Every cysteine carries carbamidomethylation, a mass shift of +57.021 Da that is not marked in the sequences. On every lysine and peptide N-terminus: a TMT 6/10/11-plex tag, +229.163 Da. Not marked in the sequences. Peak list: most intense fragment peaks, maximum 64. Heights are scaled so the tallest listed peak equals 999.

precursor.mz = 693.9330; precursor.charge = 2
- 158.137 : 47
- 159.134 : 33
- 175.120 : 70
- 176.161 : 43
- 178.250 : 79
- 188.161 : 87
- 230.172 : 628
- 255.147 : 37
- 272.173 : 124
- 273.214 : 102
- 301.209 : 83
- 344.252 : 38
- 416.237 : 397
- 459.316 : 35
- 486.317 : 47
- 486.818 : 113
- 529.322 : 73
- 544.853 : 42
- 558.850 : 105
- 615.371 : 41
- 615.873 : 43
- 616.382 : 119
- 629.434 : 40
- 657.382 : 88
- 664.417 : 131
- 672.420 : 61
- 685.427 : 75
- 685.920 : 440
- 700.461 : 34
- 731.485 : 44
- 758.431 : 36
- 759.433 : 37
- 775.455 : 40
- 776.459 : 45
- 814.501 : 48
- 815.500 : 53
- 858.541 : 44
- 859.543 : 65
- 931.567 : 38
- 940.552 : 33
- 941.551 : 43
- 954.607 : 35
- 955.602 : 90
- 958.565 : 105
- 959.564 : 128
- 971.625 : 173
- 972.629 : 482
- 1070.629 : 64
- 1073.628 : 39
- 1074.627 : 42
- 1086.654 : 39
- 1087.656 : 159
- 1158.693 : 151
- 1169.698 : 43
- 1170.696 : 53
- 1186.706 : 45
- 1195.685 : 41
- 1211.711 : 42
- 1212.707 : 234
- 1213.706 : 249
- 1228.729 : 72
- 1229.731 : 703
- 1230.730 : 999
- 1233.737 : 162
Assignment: ADLQTKPR - 0.99
PTMs: only the fixed ones
Calculated monoisotopic mass: 1385.8396 Da
Share of listed intensity explained: 25%
Backbone bonds with an ion: 7 of 7
Protein match: 4Fe-4S ferredoxin iron-sulfur binding domain protein (Dhaf_1510, B8FP37)
Position in protein: 166-173
Protein's organism: Desulfitobacterium hafniense
Order taken from the database: none
Assigned peaks:
175.120: y1
272.173: y2
629.434: y3
858.541: y5
971.625: y6
486.317: y6^2+
1086.654: y7
301.209: b1
416.237: b2
529.322: b3
657.382: b4
758.431: b5
255.147: y2-NH3
954.607: y6-NH3
273.214: a1
230.172: tag ion

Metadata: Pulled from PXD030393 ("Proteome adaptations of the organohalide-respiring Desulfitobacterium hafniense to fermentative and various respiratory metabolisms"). The biological source of the sample is Desulfitobacterium hafniense DCB-2. Recorded for this sample: strain: DCB-2; material: cells; extract: OFF-Gel peptide fraction; fraction: 12. enzyme=trypsin. Fragmentation was carried out by HCD, with Orbitrap Fusion Lumos as the instrument.